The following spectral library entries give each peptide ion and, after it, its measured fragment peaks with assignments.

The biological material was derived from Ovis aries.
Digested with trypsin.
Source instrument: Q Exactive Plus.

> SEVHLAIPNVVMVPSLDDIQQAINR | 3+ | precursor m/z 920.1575
1369.707(1000) y_12
750.414(443) b_7
961.510(271) b_9
637.330(234) b_6
530.792(189) b_10^2
1060.575(189) b_10
842.488(131) y_7
957.514(130) y_8
1072.533(110) y_9
1272.655(109) y_11
212.102(96) int(PN)
729.399(92) y_6
566.293(87) b_5
1468.782(86) y_13
1185.616(79) y_10
528.229(72) int(PSLDD)
1159.649(71) b_11
1352.681(70) y_12-NH3
1599.808(69) y_14
311.170(69) int(PNV)
516.795(64)
199.180(64)
601.344(63) y_5
453.208(60) b_4
1073.553(60)
1343.761(59)
481.260(59) b_9^2
685.356(56) y_12^2
1469.755(54)
289.160(54) y_2
484.240(52)
1290.678(52) b_12
230.113(48)
473.285(47) y_4
1291.700(47)
1351.699(43) y_12-H2O
1389.741(42) b_13
747.416(39)
402.244(39) y_3
903.478(37)
413.201(36) int(PSLD)
474.252(35)
203.121(34)
722.415(34) a_7
201.123(33) int(SL)
1161.641(32)
424.238(28) b_8^2
288.203(28)
580.327(24) b_11^2
732.395(24) b_7-H2O
1082.552(24)
200.139(23)
494.272(23)
1116.618(22)
1470.779(22)
640.347(21) int(PNVVMV)
1268.542(21)
197.128(21) int(VP)
410.240(21) int(PNVV)
641.315(21) int(PSLDDI)
1602.800(20)
1251.136(20)
435.272(19) int(HLAI)
283.175(19)
651.345(19)
1079.021(19)
425.217(19) a_4
786.382(18)
244.129(18)
217.133(17)
454.218(17)
538.298(17) a_5
1698.888(17) y_15
708.363(17)
676.366(17)
619.315(17) b_6-H2O
343.158(17)
1137.533(16)
251.151(16) int(HL)
996.477(16)
272.137(16) y_2-NH3
848.448(16)
905.478(16)
1327.696(16) y_24-NH3^2
760.389(15)
1001.599(15)
1016.527(15)
1032.571(15)
769.371(15)
940.492(15) y_8-NH3
1189.580(14)
1013.494(14)
541.281(14) int(PNVVM)
713.371(14)
1088.502(14)
215.138(14)
1055.524(14) y_9-NH3
242.148(14) int(IQ)
213.087(14)
609.335(13) a_6
Chance of being right: 0.99

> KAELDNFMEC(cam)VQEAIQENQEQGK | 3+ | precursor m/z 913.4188
1073.524(1000) y_9
960.442(907) y_8
818.404(884) b_7
832.375(880) y_7
1078.490(880) b_9
1236.574(857)
703.339(848) y_6
943.414(796) y_8-NH3
1337.588(728) b_11
1238.539(692)
949.443(687) b_8
1147.512(669)
258.108(639)
1273.599(599) y_11
1384.630(577) y_12-NH3
228.134(559)
562.890(514)
242.149(507)
1321.708(505)
247.074(498)
1246.598(494)
494.273(484)
1145.566(477) y_10+i
201.123(472)
1194.526(455)
329.144(450) int(QEA)
1256.584(443) y_11-NH3
461.238(442) y_4
345.211(433)
1389.630(433)
893.445(431)
204.085(409)
1144.557(407) y_10
1217.595(403)
1382.654(396)
283.140(389)
444.170(389)
229.118(388)
814.390(381)
951.438(380)
197.129(379)
1383.678(372)
819.394(369)
1495.715(361)
1149.529(358)
824.389(354)
942.440(350) y_8-H2O
981.536(348)
1281.592(340)
898.456(338)
204.134(336) y_2
429.875(328)
980.538(325)
895.451(318)
708.364(317)
315.165(315) y_3-NH3
1339.610(315)
199.180(311)
1229.583(309)
873.397(303)
995.489(299)
1023.523(297)
823.392(294)
212.102(291)
226.118(288)
926.379(286)
576.269(285)
686.325(281)
574.262(278)
332.192(277) y_3
986.468(273)
199.108(271)
346.142(270)
483.187(268)
545.216(267)
1010.468(261)
779.389(260)
742.364(256) y_13-NH3^2
240.098(254)
950.462(253)
227.175(252)
227.102(249)
925.396(248)
619.779(247)
240.135(245)
310.213(244)
847.395(243)
487.264(243)
263.139(237)
213.160(236)
214.118(234)
241.082(233)
446.244(232)
233.095(229)
245.125(229)
611.244(224) b_10-NH3^2
428.935(223)
538.299(222)
685.339(222)
271.176(219)
Chance of being right: 0.99

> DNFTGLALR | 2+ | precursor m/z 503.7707
120.081(1000) F immonium
86.097(526) L/I immonium
110.072(311)
175.119(309) y_1
544.214(284)
84.045(265)
387.271(203)
500.355(190)
101.071(171)
70.066(155)
72.081(136)
104.053(133)
195.088(129)
136.076(110)
685.435(97)
274.187(95)
87.056(94) N immonium
571.392(93)
84.081(84)
129.102(79)
257.160(78)
147.113(77)
529.345(77) y_5
158.092(77) y_1-NH3
691.282(75)
230.077(72) b_2
324.128(67)
306.119(62)
149.074(61)
630.392(61) y_6
299.171(57)
199.180(51)
88.040(46) a_1
663.289(45)
487.195(41)
526.204(40)
159.092(39)
130.086(39)
186.087(34)
185.165(34)
170.060(34)
278.153(34)
226.082(33)
260.196(33)
516.221(32)
185.056(32)
227.175(31)
304.129(29)
796.465(28)
213.160(28)
177.101(28)
668.409(28)
142.097(27)
370.244(27)
159.112(26)
459.195(26)
129.066(25)
115.087(25)
157.134(25)
185.128(25)
777.463(24) y_7
83.061(24)
112.087(23) R-NH3 immonium
359.240(23) y_3
201.123(23)
225.099(23)
271.176(22) y_2-NH3
116.071(22)
102.055(22)
382.209(21)
233.165(21)
167.093(20)
252.097(20)
173.128(20)
202.083(20) a_2
276.133(19)
74.061(19) T immonium
213.051(19) b_2-NH3
712.369(19)
332.123(19)
779.444(18)
89.071(18)
244.092(18)
243.109(18)
133.042(18)
181.060(18)
708.311(18)
103.054(17)
820.342(17)
244.166(17)
407.156(17)
155.081(17)
70.029(17)
280.112(17)
171.113(16)
565.302(16)
298.212(16) int(LAL)
673.274(16)
381.152(16)
468.294(15)
Chance of being right: 0.98

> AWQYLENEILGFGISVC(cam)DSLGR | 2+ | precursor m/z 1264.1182
1267.609(1000) y_12
1380.693(699) y_13
432.256(625) y_4
1063.516(380) y_10
386.182(370) b_3
1865.908(312) y_17
1493.779(305) y_14
893.411(299) y_8
1210.582(290) y_11
1736.852(271) y_16
258.124(250) b_2
707.311(212) y_6
549.249(168) b_4
1623.811(165) y_15+i
1978.980(162) y_18
1034.456(156) b_8
1622.805(149) y_15
760.310(118)
1847.890(105) y_17-H2O
649.287(102)
2142.096(92)
847.425(91)
806.379(91) y_7
244.093(89) int(EN)
895.412(85)
405.212(84) int(QYL)
315.146(84) int(WQ)
690.286(84) y_6-NH3
232.139(80) y_2
415.958(77)
375.110(76)
276.136(75)
305.066(68)
213.882(67)
347.878(64)
206.287(63)
Chance of being right: 0.99

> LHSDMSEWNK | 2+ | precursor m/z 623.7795
110.072(1000) H immonium
129.102(752) y_1-H2O
251.150(385) b_2
185.165(364)
1036.447(318)
175.119(241)
225.098(220)
159.091(194) W immonium
166.061(192)
234.123(172)
147.113(162) y_1
333.188(147)
261.155(147) y_2
223.155(143) a_2
130.086(119) y_1-NH3
996.403(93) y_8
187.108(93)
1108.561(92)
213.159(92)
358.209(89)
819.354(89)
120.081(87)
136.075(82)
447.235(80) y_3
178.134(77)
101.071(76)
186.123(74)
1021.529(73)
226.118(71)
908.446(71)
130.065(69)
567.234(68) y_9^2
448.214(66)
675.340(65)
892.387(60)
506.257(57)
215.103(56)
643.311(55)
102.055(53) E immonium
979.421(53)
244.129(52) y_2-NH3
548.318(51)
290.161(49)
561.302(49)
614.307(49)
1244.593(49)
159.112(48)
157.133(48)
87.056(47) N immonium
583.359(46)
158.092(45)
338.182(44) b_3
87.100(43)
368.229(42)
133.043(42)
104.053(40) M immonium
201.123(40)
217.133(40)
226.154(40)
754.455(39)
197.103(38)
772.346(38)
240.134(37)
829.401(36)
687.241(36)
305.182(36)
558.237(34) y_9-H2O^2
777.360(33)
138.066(33)
217.081(33)
909.461(33)
245.129(32)
216.100(32)
156.077(32)
374.169(32)
93.045(31)
173.128(31)
794.356(31) y_6
218.151(30)
835.374(30)
258.145(30)
112.087(30)
127.087(29)
558.730(29) y_9-NH3^2
410.182(29)
171.113(28)
716.307(27)
453.207(27) b_4
663.306(27) y_5
320.172(27) b_3-H2O
115.087(26)
152.082(26)
1000.466(26)
200.139(26)
301.126(25)
184.073(25)
267.109(25)
532.164(25)
288.202(25)
270.182(25)
Chance of being right: 0.99